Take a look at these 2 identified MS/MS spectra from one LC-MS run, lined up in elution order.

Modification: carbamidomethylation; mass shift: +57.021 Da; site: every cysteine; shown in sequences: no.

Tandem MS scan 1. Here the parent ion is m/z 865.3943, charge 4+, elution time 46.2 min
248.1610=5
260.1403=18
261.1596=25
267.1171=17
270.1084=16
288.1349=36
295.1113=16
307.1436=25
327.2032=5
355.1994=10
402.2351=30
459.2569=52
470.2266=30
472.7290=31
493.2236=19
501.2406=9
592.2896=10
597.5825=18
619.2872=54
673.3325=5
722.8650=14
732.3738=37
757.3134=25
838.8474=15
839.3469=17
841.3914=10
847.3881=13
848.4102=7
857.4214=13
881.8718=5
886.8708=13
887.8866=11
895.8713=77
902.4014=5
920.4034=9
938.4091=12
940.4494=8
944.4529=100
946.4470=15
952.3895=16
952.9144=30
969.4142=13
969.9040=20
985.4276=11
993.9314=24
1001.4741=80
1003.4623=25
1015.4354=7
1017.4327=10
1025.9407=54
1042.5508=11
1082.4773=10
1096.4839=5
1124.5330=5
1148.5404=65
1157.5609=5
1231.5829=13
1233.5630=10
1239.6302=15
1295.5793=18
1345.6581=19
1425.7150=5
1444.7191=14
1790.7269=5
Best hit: LFPSGLDQKDM[Oxidation]HGDSEYNIM[Oxidation]FGPDICGPGTK [fairly confident]
Peaks accounted for:
248.1610	y2
261.1596	b2
267.1171	internal-M[Oxidation]F-CO
270.1084	internal-GPD
295.1113	internal-M[Oxidation]F
355.1994	internal-PSGL
402.2351	y4
459.2569	y5
470.2266	internal-PSGLD
472.7290	y9++
501.2406	y10++
619.2872	y6
732.3738	y7
944.4529	y9
1001.4741	y10
1017.4327	b18-NH3++
1025.9407	b18++
1082.4773	b19++
1148.5404	y11
1231.5829	y12-CH4SO
1295.5793	y12

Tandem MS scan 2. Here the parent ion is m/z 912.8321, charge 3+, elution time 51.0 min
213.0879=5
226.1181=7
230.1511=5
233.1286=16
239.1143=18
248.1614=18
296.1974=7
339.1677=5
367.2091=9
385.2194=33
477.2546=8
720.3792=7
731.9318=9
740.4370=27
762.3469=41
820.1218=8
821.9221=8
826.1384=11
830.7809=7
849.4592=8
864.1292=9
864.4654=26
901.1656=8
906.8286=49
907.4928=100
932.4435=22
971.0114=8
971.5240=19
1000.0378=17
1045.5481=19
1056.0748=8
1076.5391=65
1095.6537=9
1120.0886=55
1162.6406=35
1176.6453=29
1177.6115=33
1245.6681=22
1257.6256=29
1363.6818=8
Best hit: FDREVDIGIPDATGRLEILQIHTK [fairly confident]
Peaks accounted for:
213.0879	internal-PD
230.1511	y2-H2O
239.1143	internal-HT
248.1614	y2
367.2091	y3-H2O
385.2194	y3
731.9318	y13-NH3++
740.4370	y13++
762.3469	b6
821.9221	b15++
906.8286	precursor-H2O+++
932.4435	b8
1045.5481	b9
1056.0748	b19++
1120.0886	b20++
1176.6453	b21++
1257.6256	b11

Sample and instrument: The sample was obtained from Mus musculus. The study asks how glucose availability shapes the cargo of extracellular vesicles released by gastric cancer cells. GAN-KP mouse gastric cancer cells were cultured in normal glucose, high glucose or long-term high glucose (a model of chronic diabetes), and EVs from the conditioned media were profiled by proteomics and transcriptomics. EVs isolated from conditioned media of GAN-KP cells; proteins analysed by LC-MS/MS on a Q Exactive and searched against SwissProt Mus musculus. Conditions of this sample: strain: GAN-KP gastric cancer cells; material: extracellular vesicles from conditioned medium. Proteins were digested with trypsin. The instrument in this experiment was Q Exactive.